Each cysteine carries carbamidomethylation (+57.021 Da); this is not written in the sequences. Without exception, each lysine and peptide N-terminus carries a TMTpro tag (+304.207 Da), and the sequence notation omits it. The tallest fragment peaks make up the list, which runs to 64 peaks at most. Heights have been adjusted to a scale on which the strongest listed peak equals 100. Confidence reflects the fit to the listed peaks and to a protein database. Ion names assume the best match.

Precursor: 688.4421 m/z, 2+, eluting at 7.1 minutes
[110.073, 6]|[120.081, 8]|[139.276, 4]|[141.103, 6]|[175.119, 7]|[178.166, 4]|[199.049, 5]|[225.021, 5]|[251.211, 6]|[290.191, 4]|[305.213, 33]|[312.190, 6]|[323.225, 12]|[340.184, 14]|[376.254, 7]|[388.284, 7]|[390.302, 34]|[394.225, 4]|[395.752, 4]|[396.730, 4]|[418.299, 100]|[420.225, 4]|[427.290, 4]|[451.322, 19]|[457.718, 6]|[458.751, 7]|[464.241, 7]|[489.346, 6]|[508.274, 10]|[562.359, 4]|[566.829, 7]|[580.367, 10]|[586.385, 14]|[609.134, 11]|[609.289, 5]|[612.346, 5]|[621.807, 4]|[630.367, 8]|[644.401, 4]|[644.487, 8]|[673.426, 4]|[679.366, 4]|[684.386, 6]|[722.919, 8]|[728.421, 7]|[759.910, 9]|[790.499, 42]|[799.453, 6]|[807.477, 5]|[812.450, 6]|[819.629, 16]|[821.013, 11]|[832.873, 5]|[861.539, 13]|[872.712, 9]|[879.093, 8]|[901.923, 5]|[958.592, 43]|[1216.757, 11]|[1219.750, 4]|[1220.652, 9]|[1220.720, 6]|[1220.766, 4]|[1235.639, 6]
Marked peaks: y1 at 451.32 | y4 at 790.50 | y4(2+) at 395.75 | y5 at 861.54 | y6 at 958.59 | b1 at 418.30 | b3 at 586.39 | a1 at 390.30 | internal PEL at 340.18 | internal PAPEL at 508.27 | whole tag at 305.21
Proposed peptides: {"LPAPELK": "85%", "anything else": "15%"}
Modifications: only the fixed ones; Elemental formula: C52[13C]14H112N10[15N]4O16; Monoisotopic mass: 1374.8732 Da; Matched intensity: 49%; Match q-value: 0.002; Source protein: Uncharacterized protein C18orf63 (C18orf63, Q68DL7); Species: Homo sapiens; Neutral mass: 1374.870 Da; Residues the ladder does not order: P4-L6

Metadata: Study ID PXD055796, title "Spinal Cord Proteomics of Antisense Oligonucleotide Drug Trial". Sample species: Homo sapiens. Sample conditions: run type: fraction series; material: spinal cord tissue; extract: high-pH reversed-phase peptide fraction; fraction: 23. Protein digestion was performed with trypsin. The instrument was Orbitrap Astral, and the fragmentation method was HCD.